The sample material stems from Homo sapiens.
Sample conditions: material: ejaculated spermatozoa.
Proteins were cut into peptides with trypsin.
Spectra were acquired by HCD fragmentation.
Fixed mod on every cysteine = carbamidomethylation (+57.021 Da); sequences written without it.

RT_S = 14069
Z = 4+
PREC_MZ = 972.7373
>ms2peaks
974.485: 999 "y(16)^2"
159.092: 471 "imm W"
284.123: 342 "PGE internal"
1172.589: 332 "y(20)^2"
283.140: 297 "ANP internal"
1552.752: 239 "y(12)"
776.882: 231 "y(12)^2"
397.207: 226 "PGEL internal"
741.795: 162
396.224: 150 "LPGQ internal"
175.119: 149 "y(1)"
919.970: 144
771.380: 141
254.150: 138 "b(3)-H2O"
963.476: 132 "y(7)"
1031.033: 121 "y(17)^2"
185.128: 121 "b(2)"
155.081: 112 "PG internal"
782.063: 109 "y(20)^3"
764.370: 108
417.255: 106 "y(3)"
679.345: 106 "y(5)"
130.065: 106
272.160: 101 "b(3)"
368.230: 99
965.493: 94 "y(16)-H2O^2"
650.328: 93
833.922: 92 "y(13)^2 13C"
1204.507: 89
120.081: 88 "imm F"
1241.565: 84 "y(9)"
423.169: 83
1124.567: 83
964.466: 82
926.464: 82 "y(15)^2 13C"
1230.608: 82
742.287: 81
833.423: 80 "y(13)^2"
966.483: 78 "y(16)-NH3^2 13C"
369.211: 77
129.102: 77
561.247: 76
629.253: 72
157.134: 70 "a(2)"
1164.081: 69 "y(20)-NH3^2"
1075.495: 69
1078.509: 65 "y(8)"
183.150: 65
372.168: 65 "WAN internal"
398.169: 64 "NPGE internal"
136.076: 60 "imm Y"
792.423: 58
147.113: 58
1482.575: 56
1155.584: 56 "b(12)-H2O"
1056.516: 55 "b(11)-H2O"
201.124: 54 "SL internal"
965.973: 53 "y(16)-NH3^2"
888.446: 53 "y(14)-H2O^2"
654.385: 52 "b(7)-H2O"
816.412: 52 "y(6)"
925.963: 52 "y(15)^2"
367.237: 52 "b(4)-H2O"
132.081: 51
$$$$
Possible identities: {"LASLSTVDTEGVWANPGELPGQLPTLYDFHFDNKR": "good, 90%"}
Modifications: none; Formula: C176H263N45O55; Precursor error: +0.9 ppm; Cleavages seen: 15 of 34; Organism: Homo sapiens; Precursor neutral mass: 3886.920 Da; Stretches of unproven order: L1-A2, L4-N15, P16-E18, G21-Q22, P24-L26, F31-D32, N33-K34